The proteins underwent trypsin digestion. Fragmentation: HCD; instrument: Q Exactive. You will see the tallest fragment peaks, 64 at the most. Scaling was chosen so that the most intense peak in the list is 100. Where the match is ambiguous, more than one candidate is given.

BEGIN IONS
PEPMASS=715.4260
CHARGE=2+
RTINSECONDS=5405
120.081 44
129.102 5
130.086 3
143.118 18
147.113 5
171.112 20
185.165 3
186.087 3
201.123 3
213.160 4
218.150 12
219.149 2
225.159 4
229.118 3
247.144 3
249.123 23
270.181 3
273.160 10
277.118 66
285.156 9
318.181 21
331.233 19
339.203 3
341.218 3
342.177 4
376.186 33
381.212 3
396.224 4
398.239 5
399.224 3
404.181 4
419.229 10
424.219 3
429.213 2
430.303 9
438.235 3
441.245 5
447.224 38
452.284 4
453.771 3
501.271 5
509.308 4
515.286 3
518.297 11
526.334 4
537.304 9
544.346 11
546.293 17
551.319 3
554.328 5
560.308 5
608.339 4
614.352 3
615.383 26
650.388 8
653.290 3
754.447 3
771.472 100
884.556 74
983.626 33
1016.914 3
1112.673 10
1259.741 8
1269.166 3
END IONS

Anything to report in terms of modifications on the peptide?
Modifications to report: none.

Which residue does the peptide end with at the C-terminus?
That is lysine (K).

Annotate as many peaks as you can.
ion	m/z
imm. F	120.081
y(1)-H2O+	129.102
y(1)-NH3+	130.086
a(2)+	143.118
y(1)+	147.113
b(2)+	171.112
internal-VL-CO	185.165
internal-AN	186.087
y(2)-NH3+	201.123
internal-VL	213.160
y(2)+	218.150
internal-VF-CO	219.149
internal-EV	229.118
internal-VF	247.144
internal-FE-CO	249.123
internal-VLG	270.181
internal-FE	277.118
internal-VAN	285.156
b(3)+	318.181
y(3)+	331.233
internal-LGVA	341.218
internal-GVAN	342.177
internal-VFE	376.186
internal-ANVL	398.239
internal-EVLG	399.224
a(4)+	419.229
b(4)-H2O+	429.213
y(4)+	430.303
b(4)+	447.224
a(5)+	518.297
y(5)+	544.346
b(5)+	546.293
y(6)+	615.383
y(8)-NH3+	754.447
y(8)+	771.472
y(9)+	884.556
y(10)+	983.626
y(11)+	1112.673
y(12)+	1259.741

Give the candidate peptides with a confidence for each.
AVFEVLGVANVLAK [secure, 99%]

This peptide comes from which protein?
Small ribosomal subunit protein uS5 (rpsE, A0A2K8UDI1), residues 115 to 128.

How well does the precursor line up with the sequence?
We calculate m/z 715.4243, so the error is +2.4 ppm.

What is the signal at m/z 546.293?
The m/z 546.293 peak is b(5)+, meaning the first 5 residues (AVFEV), charge 1+.

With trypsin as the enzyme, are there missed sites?
None were missed.